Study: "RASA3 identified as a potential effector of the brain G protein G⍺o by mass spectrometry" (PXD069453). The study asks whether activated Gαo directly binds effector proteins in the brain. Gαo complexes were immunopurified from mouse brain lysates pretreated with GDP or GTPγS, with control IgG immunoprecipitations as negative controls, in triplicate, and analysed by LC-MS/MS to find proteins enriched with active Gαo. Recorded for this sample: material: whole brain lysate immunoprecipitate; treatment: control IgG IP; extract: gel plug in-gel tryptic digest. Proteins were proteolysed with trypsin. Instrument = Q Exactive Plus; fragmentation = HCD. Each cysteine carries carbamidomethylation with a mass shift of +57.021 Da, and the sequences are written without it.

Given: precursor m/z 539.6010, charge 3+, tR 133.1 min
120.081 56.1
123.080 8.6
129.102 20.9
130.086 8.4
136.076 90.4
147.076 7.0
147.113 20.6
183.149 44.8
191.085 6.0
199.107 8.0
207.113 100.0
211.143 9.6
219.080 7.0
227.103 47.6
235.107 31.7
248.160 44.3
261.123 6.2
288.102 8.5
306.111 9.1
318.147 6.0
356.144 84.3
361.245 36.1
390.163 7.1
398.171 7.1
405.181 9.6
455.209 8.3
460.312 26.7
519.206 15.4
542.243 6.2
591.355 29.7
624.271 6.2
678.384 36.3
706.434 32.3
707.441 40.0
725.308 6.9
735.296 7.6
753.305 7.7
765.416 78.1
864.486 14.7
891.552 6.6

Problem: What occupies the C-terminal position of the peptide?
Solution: Residue: lysine (K).

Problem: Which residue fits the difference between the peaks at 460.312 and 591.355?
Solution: The gap is 131.043, which matches methionine (M), residue mass 131.040.

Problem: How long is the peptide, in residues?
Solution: 14 residues in total.

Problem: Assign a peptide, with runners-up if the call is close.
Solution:
#1 SFYPEEVSSMVLTK: 99%

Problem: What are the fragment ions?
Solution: 120.08 immonium F; 129.10 y_1-18; 130.09 y_1-17; 136.08 immonium Y; 147.11 y_1; 191.09 internal SM-28; 199.11 internal PE-28; 207.11 a_2; 219.08 internal SM; 227.10 internal PE; 235.11 b_2; 248.16 y_2; 261.12 internal YP; 288.10 internal SSM-18; 306.11 internal SSM; 318.15 internal SMV; 356.14 internal PEE; 361.25 y_3; 390.16 internal YPE; 398.17 b_3; 405.18 internal VSSM; 460.31 y_4; 519.21 internal YPEE; 542.24 internal PEEVS; 591.36 y_5; 624.27 b_5; 678.38 y_6; 735.30 b_6-18; 753.31 b_6; 765.42 y_7; 864.49 y_8

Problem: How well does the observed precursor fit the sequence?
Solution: Referenced to the computed m/z of 539.6007, the error is +0.5 ppm.